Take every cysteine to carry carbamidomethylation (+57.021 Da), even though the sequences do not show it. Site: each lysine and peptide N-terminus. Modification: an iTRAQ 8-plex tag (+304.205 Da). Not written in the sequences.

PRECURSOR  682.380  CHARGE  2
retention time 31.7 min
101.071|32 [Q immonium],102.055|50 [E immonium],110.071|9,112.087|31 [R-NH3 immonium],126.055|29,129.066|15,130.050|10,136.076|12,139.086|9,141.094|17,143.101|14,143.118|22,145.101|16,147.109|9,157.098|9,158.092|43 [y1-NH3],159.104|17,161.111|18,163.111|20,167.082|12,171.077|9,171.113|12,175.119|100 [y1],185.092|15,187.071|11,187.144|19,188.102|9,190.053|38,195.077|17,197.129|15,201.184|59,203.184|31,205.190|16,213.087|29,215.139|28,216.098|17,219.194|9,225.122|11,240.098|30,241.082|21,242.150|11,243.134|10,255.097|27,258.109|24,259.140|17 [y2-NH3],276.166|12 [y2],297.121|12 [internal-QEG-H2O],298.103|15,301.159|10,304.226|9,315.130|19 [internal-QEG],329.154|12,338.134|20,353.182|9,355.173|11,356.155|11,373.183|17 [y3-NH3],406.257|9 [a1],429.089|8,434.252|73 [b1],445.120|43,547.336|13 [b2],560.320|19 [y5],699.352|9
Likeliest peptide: EIQEGLNTR (0.90)
Theoretical neutral mass: 1362.7410 Da
Share of listed intensity explained: 34%
Bonds covered: 5 of 8
Residues whose order the peaks leave open: Q3-E4, G5-N7

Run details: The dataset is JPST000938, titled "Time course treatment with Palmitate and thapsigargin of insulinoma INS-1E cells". Origin (species): Rattus rattus. Sample details: material: INS-1E insulinoma cells; strain: INS-1E. The proteins had been digested by trypsin. Mass spectrometer LTQ Orbitrap Velos, fragmentation HCD.